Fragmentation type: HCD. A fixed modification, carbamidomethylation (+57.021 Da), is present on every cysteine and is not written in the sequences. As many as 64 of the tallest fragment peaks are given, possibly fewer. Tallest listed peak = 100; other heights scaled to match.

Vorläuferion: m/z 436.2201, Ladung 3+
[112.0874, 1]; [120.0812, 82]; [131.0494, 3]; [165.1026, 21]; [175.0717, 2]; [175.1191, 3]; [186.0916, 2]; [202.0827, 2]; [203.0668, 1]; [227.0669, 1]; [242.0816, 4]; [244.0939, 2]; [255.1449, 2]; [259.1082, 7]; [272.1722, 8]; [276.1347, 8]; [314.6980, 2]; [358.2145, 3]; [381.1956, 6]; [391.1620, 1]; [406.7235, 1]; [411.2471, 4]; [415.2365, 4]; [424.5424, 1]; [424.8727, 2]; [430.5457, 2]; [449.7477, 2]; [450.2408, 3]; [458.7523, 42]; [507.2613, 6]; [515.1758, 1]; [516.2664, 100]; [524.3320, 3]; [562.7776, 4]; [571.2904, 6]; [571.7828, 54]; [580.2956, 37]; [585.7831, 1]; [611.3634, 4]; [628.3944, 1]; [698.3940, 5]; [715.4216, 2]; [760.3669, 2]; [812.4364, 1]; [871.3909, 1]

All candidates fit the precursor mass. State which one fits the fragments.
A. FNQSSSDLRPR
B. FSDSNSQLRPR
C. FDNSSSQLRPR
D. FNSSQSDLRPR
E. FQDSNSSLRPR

E, sequence FQDSNSSLRPR. b and y ions with a match: 3 for A, 3 for B, 3 for C, 3 for D and 12 for E.

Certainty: 99%
Fragment assignments: 112.09 R-NH3 immonium, 120.08 F immonium, 175.07 SS internal, 175.12 y(1), 202.08 SN internal, 203.07 DS internal, 244.09 QD internal, 255.14 y(2)-NH3, 259.11 b(2)-NH3, 272.17 y(2), 276.13 b(2), 314.70 y(5)++, 358.21 y(6)++, 391.16 b(3), 406.72 y(7)-NH3++, 411.25 y(3)-NH3, 415.24 y(7)++, 430.55 precursor-NH3+++, 449.75 y(8)-H2O++, 450.24 y(8)-NH3++, 458.75 y(8)++, 507.26 y(9)-H2O++, 516.27 y(9)++, 524.33 y(4)-NH3, 571.29 y(10)-H2O++, 571.78 y(10)-NH3++, 580.30 y(10)++, 611.36 y(5)-NH3, 628.39 y(5), 698.39 y(6)-NH3, 715.42 y(6), 812.44 y(7)-NH3